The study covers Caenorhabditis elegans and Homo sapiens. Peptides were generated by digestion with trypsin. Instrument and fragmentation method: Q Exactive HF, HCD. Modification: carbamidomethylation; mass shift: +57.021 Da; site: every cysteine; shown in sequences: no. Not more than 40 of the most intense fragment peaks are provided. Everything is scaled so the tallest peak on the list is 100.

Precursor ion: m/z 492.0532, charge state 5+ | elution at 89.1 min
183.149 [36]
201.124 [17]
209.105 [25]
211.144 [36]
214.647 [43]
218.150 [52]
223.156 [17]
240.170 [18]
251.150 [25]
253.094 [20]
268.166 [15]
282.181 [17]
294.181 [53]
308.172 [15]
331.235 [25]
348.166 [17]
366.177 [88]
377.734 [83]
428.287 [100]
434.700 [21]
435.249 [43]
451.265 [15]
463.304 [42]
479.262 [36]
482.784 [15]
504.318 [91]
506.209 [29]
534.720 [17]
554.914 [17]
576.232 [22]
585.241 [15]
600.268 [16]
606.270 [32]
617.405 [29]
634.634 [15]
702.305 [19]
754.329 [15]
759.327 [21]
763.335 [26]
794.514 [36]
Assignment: EREATDGHDGTWVAHPGLVPLAK, probability 0.99
PTMs: none
Molecular formula: C108H166N32O34
Calculated monoisotopic mass: 2455.2244 Da
Error: +2.1 ppm
Explained intensity: 40%
Bond coverage: 11 of 22
Protein match: Bifunctional glyoxylate cycle protein (icl-1, Q10663)
Protein positions: 790-812
Protein's organism: Caenorhabditis elegans
Residues whose order the peaks leave open: E1-D6, H8-D9, W12-A14, P16-G17, L18-V19, A22-K23
Matched peaks: 201.124 [y2-NH3]; 214.647 [y4++]; 218.150 [y2]; 268.166 [internal PGL]; 282.181 [internal PLA]; 308.172 [internal VAH]; 331.235 [y3]; 428.287 [y4]; 506.209 [b9++]; 534.720 [b10++]; 554.914 [b15+++]; 585.241 [b11++]; 606.270 [b17+++]; 702.305 [b6]; 754.329 [b14-H2O++]; 759.327 [b7]; 763.335 [b14++]; 794.514 [y8]